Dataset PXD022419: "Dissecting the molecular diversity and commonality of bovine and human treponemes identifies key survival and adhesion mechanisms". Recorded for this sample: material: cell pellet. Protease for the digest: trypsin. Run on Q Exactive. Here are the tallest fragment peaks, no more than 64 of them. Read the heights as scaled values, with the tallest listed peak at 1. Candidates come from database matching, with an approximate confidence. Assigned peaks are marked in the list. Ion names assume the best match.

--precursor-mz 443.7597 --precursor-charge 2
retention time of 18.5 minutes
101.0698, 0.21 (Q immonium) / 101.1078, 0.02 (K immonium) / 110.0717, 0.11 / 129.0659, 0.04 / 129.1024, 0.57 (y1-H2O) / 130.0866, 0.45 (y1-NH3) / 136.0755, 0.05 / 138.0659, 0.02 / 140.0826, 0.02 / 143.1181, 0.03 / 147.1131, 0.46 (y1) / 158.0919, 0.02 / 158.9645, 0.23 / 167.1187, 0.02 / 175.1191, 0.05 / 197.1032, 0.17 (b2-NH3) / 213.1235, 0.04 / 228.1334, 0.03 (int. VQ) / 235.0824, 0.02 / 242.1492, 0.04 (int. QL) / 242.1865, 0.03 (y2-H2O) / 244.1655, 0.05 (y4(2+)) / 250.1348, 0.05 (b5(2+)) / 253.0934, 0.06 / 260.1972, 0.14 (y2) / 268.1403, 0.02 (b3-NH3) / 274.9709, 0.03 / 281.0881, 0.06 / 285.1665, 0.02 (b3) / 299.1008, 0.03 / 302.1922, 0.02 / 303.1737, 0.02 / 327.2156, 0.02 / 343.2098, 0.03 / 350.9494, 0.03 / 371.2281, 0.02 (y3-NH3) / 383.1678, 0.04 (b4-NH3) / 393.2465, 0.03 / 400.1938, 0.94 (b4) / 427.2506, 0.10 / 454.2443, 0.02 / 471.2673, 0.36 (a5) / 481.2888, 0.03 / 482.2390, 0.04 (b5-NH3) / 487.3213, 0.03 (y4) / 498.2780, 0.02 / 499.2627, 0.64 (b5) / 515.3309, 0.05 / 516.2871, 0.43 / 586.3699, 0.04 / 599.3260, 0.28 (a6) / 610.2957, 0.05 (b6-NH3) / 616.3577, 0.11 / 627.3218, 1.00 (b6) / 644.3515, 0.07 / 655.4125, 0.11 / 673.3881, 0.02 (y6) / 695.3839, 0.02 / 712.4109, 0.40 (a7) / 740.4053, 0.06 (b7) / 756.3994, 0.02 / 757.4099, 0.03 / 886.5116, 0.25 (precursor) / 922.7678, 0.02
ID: GRADVQLK
Confidence: confident
PTMs: none
Chemical formula: C37H67N13O12
Intensity explained: 76%
Order not fixed by the main ion series: G1-R2